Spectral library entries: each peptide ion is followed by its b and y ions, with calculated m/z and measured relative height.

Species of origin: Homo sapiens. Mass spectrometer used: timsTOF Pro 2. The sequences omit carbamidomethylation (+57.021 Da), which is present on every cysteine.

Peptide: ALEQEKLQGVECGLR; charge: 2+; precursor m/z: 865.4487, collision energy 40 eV
(1385.673,34) = b12+
(1288.668,15) = y11+
(1225.642,11) = b11+
(1159.625,69) = y10+
(1096.600,24) = b10+
(1031.530,32) = y9+
(997.531,11) = b9+
(940.510,29) = b8+
(918.446,34) = y8+
(812.451,26) = b7+
(790.388,100) = y7+
(733.366,55) = y6+
(699.367,36) = b6+
(634.298,59) = y5+
(571.272,51) = b5+
(505.255,54) = y4+
(442.230,13) = b4+
(345.224,31) = y3+
(314.171,48) = b3+

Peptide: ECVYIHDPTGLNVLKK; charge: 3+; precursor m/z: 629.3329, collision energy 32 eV
(1221.695,6) = y11+
(1172.504,21) = b10+
(1084.636,9) = y10+
(969.609,56) = y9+
(917.382,6) = b7+
(872.556,28) = y8+
(798.959,23) = y14++
(771.509,45) = y7+
(749.425,6) = y13++
(714.487,20) = y6+
(667.893,22) = y12++
(611.351,24) = y11++
(601.403,13) = y5+
(552.212,24) = b4+
(542.822,29) = y10++
(487.360,14) = y4+
(485.308,26) = y9++
(459.195,31) = b7++
(389.149,24) = b3+
(388.292,38) = y3+
(290.081,100) = b2+
(275.208,13) = y2+

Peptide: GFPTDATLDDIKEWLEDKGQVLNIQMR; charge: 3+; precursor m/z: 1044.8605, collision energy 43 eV
(1464.742,21) = y25++
(1416.216,15) = y24++
(1350.182,40) = b24++
(1308.178,30) = y22++
(1272.660,34) = y21++
(1222.136,16) = y20++
(1186.672,15) = y10+
(1130.542,52) = b20++
(1058.578,18) = y9+
(994.025,100) = y16++
(918.420,16) = b9+
(803.393,39) = b8+
(589.262,60) = b6+
(403.198,64) = b4+

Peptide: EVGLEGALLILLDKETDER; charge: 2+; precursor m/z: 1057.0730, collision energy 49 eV
(1585.880,23) = y14+
(1344.737,89) = y11+
(1231.653,23) = y10+
(1118.569,45) = y9+
(1108.661,85) = b11+
(1005.485,98) = y8+
(892.401,26) = y7+
(882.493,45) = b9+
(769.409,51) = b8+
(656.325,64) = b7+
(520.236,21) = y4+
(399.224,45) = b4+
(304.162,100) = y2+

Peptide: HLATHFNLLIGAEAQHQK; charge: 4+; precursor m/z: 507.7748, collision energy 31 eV
(1047.573,27) = b9+
(981.511,24) = y9+
(868.427,22) = y8+
(821.405,7) = b7+
(811.406,34) = y7+
(740.369,30) = y6+
(707.362,6) = b6+
(611.326,8) = y5+
(580.832,21) = b10++
(560.294,39) = b5+
(540.289,28) = y4+
(524.290,30) = b9++
(467.748,19) = b8++
(423.235,8) = b4+
(412.230,74) = y3+
(411.206,100) = b7++
(406.206,41) = y7++
(354.185,61) = b6++
(280.651,34) = b5++
(275.171,32) = y2+
(251.150,37) = b2+

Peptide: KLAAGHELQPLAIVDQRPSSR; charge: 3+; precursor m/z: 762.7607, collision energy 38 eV
(1556.880,12) = b15+
(1338.749,11) = y12+
(1079.590,13) = y20++
(1023.048,13) = y19++
(987.529,21) = y18++
(952.011,100) = y17++
(948.526,85) = b9+
(923.500,75) = y16++
(921.023,27) = b17++
(854.971,66) = y15++
(820.468,12) = b8+
(790.449,21) = y14++
(733.907,74) = y13++
(730.395,12) = y6+
(721.430,14) = b14++
(707.383,44) = b7+
(669.878,40) = y12++
(621.352,11) = y11++
(615.354,54) = b12++
(602.337,34) = y5+
(579.835,26) = b11++
(578.341,47) = b6+
(523.293,47) = b10++
(474.767,32) = b9++
(472.749,93) = y8++
(446.236,55) = y4+
(384.261,69) = b4+
(365.701,48) = y6++
(354.195,38) = b7++
(313.223,37) = b3+
(242.186,29) = b2+

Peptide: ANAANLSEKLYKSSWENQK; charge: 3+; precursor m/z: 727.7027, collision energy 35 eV
(962.992,42) = y16++
(927.473,39) = y15++
(771.363,21) = b8+
(704.336,100) = y5+
(642.321,44) = b7+
(328.162,51) = b4+
(257.124,43) = b3+

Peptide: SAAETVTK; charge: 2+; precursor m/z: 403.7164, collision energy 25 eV
(719.393,12) = y7+
(648.356,100) = y6+
(577.319,48) = y5+
(448.277,58) = y4+
(347.229,87) = y3+
(248.160,52) = y2+
(230.114,47) = b3+